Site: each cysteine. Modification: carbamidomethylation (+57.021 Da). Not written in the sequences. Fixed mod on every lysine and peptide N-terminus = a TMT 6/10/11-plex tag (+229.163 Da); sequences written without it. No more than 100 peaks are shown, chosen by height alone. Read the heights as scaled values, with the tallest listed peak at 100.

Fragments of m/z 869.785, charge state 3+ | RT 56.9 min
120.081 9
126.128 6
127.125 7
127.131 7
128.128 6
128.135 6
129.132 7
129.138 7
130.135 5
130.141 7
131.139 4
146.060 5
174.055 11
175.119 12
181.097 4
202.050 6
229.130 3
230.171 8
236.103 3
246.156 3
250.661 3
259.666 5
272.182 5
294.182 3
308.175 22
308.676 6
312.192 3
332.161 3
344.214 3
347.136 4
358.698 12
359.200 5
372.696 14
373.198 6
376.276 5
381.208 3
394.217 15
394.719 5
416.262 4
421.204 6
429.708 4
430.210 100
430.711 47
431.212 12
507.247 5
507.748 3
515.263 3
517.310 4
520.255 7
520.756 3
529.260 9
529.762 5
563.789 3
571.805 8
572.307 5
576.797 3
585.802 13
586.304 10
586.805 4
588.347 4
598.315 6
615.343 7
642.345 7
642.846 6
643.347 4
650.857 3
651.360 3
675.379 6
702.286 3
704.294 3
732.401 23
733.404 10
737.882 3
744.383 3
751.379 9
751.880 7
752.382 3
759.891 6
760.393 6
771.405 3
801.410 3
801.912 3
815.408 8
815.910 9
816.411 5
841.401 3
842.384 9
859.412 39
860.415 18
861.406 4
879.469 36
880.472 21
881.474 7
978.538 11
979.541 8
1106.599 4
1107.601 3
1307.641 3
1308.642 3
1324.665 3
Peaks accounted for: 120.081: immonium F, 126.128: reporter, 127.125: reporter, 127.131: reporter, 128.128: reporter, 128.135: reporter, 129.132: reporter, 129.138: reporter, 130.135: reporter, 130.141: reporter, 131.139: reporter, 175.119: y_1, 229.130: y_2-NH3, 230.171: cleaved tag, 246.156: y_2, 250.661: b_2(2+), 294.182: int PTL-H2O, 308.175: b_3(2+), 308.676: b_3(2+) isotope, 312.192: int PTL, 332.161: int LW(diox), 344.214: b_1, 347.136: int W(diox)Q, 372.696: b_4(2+), 373.198: b_4(2+) isotope, 416.262: y_4, 421.204: b_5-H2O(2+), 430.210: b_5(2+), 430.711: b_5(2+) isotope, 431.212: b_5(2+) 2nd isotope, 517.310: y_5, 520.255: b_7-H2O(2+), 520.756: b_7-H2O(2+) isotope, 529.260: b_7(2+), 529.762: b_7(2+) isotope, 576.797: b_8-H2O(2+), 585.802: b_8(2+), 586.304: b_8(2+) isotope, 586.805: b_8(2+) 2nd isotope, 588.347: y_6, 598.315: b_3-NH3, 615.343: b_3, 642.345: b_9(2+), 642.846: b_9(2+) isotope, 643.347: int PTLLW(diox), 675.379: y_7, 732.401: y_8, 733.404: y_8 isotope, 744.383: b_4, 751.379: b_10(2+), 751.880: b_10(2+) isotope, 752.382: b_10(2+) 2nd isotope, 771.405: int PTLLW(diox)Q, 815.408: b_11(2+), 815.910: b_11(2+) isotope, 816.411: b_11(2+) 2nd isotope, 841.401: b_5-H2O, 842.384: b_5-NH3, 859.412: b_5, 860.415: b_5 isotope, 879.469: y_9, 880.472: y_9 isotope, 881.474: y_9 2nd isotope, 978.538: y_10, 979.541: y_10 isotope, 1106.599: y_11, 1107.601: y_11 isotope, 1307.641: y_12-NH3, 1308.642: y_12-NH3 isotope, 1324.665: y_12
Candidates:
1. NRDEDPTLLW(diox)QVFGSATGLAR [0.90]
PTMs: dioxidation on W10; Chemical formula: C111[13C]4H180N31[15N]O37; Cleavages seen: 18 of 20; Measured neutral mass: 2606.333 Da

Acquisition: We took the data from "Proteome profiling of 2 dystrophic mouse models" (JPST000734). Species: Mus musculus. Sample details: strain: C57BL/6 background; material: tibialis anterior muscle; health: mixed: healthy and Duchenne muscular dystrophy models; multiplexed genotypes: wild type, mdx, mdx52 (3 mice each); fraction: IEF fraction 43. Protease: trypsin. MS/MS on Q Exactive, fragmentation by HCD.